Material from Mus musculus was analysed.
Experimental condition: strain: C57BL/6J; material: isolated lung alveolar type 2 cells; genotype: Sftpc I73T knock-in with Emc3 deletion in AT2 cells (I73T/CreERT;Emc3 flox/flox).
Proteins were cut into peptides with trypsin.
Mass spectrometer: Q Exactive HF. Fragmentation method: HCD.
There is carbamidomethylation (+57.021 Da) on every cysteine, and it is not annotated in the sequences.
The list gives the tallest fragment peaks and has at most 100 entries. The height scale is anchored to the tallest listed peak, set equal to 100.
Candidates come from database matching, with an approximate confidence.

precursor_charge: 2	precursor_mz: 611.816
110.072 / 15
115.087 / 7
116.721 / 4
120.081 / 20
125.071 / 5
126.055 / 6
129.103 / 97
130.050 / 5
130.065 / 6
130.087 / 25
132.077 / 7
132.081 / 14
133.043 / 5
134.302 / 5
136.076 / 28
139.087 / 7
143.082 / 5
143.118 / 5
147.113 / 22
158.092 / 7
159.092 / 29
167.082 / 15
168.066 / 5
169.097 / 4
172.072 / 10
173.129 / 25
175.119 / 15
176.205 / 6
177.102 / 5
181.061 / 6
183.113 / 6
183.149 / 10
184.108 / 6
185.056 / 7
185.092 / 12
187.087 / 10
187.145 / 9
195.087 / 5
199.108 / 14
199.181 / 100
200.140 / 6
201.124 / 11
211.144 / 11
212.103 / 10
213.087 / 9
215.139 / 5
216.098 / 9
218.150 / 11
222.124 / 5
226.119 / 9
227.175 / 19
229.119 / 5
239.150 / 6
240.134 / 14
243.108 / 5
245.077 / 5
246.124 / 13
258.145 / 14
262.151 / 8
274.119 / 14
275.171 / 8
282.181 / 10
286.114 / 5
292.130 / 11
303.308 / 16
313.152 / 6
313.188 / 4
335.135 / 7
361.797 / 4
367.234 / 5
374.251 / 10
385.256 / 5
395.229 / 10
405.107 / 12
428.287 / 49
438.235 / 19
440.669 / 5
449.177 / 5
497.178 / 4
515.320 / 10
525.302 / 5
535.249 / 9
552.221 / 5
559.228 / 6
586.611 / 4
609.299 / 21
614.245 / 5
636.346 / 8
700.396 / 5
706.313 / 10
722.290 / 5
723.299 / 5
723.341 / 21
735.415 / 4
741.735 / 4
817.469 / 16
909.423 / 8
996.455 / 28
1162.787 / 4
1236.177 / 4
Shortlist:
- LISWNGNYQK | 0.99
Modifications: none
Share of listed intensity explained: 41%
Backbone bonds with an ion: 7 of 9
Protein match: Echinoderm microtubule-associated protein-like 1 (Eml1, Q05BC3)
Taxon: Mus musculus
Precursor neutral mass: 1221.617 Da
Peak labels:
129.103 → y1-H2O
130.087 → y1-NH3
136.076 → imm(Y)
147.113 → y1
159.092 → imm(W)
199.181 → a2
227.175 → b2
258.145 → y2-NH3
275.171 → y2
286.114 → int(NGN)
335.135 → int(GNY)
438.235 → y3
449.177 → int(NGNY)
535.249 → y4-NH3
609.299 → y5
706.313 → y6-NH3
723.341 → y6
909.423 → y7
996.455 → y8